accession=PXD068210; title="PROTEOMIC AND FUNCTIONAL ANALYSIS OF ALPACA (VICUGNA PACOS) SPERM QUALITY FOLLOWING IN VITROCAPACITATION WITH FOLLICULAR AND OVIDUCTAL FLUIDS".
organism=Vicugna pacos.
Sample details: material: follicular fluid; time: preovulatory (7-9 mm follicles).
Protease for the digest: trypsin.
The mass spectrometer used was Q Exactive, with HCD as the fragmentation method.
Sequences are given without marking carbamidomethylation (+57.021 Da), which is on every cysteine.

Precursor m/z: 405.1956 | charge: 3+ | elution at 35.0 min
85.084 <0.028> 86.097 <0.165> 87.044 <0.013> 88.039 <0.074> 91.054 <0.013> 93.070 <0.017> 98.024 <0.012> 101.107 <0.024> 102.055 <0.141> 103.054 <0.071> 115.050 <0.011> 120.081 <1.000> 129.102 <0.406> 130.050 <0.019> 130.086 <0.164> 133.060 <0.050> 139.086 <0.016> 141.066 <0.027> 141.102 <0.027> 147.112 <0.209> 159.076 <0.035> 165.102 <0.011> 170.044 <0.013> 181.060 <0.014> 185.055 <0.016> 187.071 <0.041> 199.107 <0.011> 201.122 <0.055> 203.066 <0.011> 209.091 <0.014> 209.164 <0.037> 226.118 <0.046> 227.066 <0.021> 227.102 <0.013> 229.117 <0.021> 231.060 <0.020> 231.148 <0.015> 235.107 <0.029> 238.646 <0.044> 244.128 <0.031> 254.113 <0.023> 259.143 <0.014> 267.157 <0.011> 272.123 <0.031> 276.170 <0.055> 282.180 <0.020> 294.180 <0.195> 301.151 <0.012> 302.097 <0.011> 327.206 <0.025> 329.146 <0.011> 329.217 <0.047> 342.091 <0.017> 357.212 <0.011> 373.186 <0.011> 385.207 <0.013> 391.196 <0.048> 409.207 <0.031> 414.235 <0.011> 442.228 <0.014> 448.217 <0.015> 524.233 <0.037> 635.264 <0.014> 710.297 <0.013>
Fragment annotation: 86.097 imm(L/I), 88.039 imm(D), 101.107 imm(K), 102.055 imm(E), 120.081 imm(F), 129.102 y1-H2O, 130.086 y1-NH3, 147.112 y1, 159.076 int(GE-CO), 187.071 int(GE), 201.122 int(DL-CO), 203.066 int(DD-CO), 229.117 int(DL), 231.060 int(DD), 244.128 b4-NH3 2+, 259.143 b2-NH3, 276.170 b2, 294.180 y2, 302.097 int(GED), 357.212 int(KDL), 373.186 b3-H2O, 391.196 b3, 409.207 y3, 414.235 int(KDLG), 524.233 y4, 635.264 y5-H2O, 710.297 y6
Peptide candidates:
- FKDLGEDDFK (near certain, 99%)
Modifications: none
Error: -1.1 ppm
Explained intensity: 77%
Cleavages seen: 7 of 9
Neutral mass: 1212.565 Da